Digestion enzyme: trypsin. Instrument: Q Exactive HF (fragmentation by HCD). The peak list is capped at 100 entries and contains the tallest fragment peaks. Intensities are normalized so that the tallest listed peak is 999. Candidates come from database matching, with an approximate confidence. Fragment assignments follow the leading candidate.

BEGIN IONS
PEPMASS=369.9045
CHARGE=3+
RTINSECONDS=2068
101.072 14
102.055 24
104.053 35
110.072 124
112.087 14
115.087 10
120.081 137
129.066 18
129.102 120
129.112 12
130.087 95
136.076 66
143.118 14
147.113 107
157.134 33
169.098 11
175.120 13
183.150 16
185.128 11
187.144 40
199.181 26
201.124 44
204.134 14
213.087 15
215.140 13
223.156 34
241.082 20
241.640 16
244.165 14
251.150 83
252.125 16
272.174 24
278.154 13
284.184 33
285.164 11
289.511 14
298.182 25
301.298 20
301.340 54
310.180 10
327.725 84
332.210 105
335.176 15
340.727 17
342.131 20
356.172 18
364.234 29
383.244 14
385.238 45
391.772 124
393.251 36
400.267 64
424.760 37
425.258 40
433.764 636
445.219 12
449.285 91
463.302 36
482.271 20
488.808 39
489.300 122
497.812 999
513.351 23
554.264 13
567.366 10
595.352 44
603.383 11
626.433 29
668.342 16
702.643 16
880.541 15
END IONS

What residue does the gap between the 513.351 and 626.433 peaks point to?
The residue matching the gap of 113.082 is leucine or isoleucine (L/I), residue mass 113.084.

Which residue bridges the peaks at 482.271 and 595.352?
Measured gap 113.081 versus residue mass 113.084: a match to leucine or isoleucine (L/I).

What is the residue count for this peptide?
Peptide length = 9 residues.

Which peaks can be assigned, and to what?
147.113 is y1 +K; 400.267 is y3 +PR; 513.351 is y4 +L; 626.433 is y5 +I; 391.772 is y6++ +R; 449.285 is y7++ +D; 497.812 is y8++ +P; 332.210 is y8+++; 482.271 is b4; 241.640 is b4++; 595.352 is b5 +I; 298.182 is b5++; 129.102 is y1-H2O; 130.087 is y1-NH3; 383.244 is y3-NH3; 880.541 is y7-NH3; 488.808 is y8-H2O++; 489.300 is y8-NH3++; 183.150 is a2; 567.366 is a5; 213.087 is int(PD); 112.087 is imm(R-NH3); 129.112 is imm(R)

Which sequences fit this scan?
LPDRILPRK
P(correct): 0.99